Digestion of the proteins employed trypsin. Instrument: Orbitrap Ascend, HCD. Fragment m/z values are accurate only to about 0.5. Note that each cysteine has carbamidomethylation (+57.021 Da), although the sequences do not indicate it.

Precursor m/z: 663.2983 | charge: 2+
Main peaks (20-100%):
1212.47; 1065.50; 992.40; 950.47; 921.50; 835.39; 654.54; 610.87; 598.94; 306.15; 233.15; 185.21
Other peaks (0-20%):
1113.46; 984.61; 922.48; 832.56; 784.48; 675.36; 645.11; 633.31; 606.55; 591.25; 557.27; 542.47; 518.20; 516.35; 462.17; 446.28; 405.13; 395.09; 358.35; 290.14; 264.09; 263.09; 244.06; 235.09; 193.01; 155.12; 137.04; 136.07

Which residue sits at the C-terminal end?
Lysine, symbol K.

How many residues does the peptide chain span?
A total of 10 residues.

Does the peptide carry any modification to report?
Yes, list a heavy SILAC label on K10.

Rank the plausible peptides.
LFDDCTQQYK(+8)
Assignment confidence: 99%

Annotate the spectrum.
y8	1065.50
y7	950.47
a2	233.15
y9	1212.47
parent-H2O²⁺	654.54
y6	835.39
y4-NH3	557.27
y1	155.12
y5	675.36
y1-H2O	137.04
imm(Y)	136.07
b5-H2O	633.31
y3	446.28

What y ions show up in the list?
y1, y3, y5, y6, y7, y8 and y9.

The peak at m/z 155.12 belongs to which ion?
m/z 155.12 is due to y1, that is, the last residue (K), charge 1+.

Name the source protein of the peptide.
Serine/threonine-protein phosphatase 2A 56 kDa regulatory subunit delta isoform (PPP2R5D, Q14738), residues 480 to 489.